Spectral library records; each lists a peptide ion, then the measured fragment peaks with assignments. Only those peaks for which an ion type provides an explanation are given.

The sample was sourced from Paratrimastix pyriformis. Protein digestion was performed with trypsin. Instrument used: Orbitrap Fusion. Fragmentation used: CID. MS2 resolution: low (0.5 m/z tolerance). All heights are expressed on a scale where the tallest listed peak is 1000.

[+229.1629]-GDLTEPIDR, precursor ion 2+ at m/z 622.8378
402.2 (515) b2
483.3 (90) y4-17
500.3 (873) y4
501.2 (72) y4 iso1
515.3 (81) b3
611.3 (41) y5-18
613.8 (334) p-18^2+
616.4 (155) b4
717.3 (177) a5
727.3 (58) b5-18
730.3 (90) y6
745.3 (1000) b5
746.5 (38) b5 iso1
842.5 (42) b6
843.4 (422) y7
955.6 (106) b7
1070.6 (610) b8
Probability correct: 0.99

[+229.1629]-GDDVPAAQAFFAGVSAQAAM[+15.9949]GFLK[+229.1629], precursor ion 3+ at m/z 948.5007
376.3 (937) y1
489.3 (589) y2 or a3
517.2 (257) b3
616.3 (878) b4
636.4 (299) y3
693.4 (813) y4
694.4 (203) y4 iso1
710.4 (767) b12^2+
739.1 (1000) b13^2+
788.4 (581) b14^2+
823.2 (212) b15-18^2+
840.4 (445) y5
855.4 (203) b7
911.6 (756) y6
912.7 (248) y6 iso1
931.2 (233) y16^2+
967.2 (948) b18^2+
982.4 (534) y7
1002.7 (353) b19^2+
1110.7 (390) y8
1111.7 (237) y8 iso1
1201.7 (328) b10
1268.8 (360) y10
1269.7 (204) y10 iso1
1348.7 (251) b11
1349.7 (236) b11 iso1
1419.9 (496) b12
1420.8 (296) b12 iso1
1575.9 (395) b14
1576.9 (365) b14 iso1
Probability correct: 0.99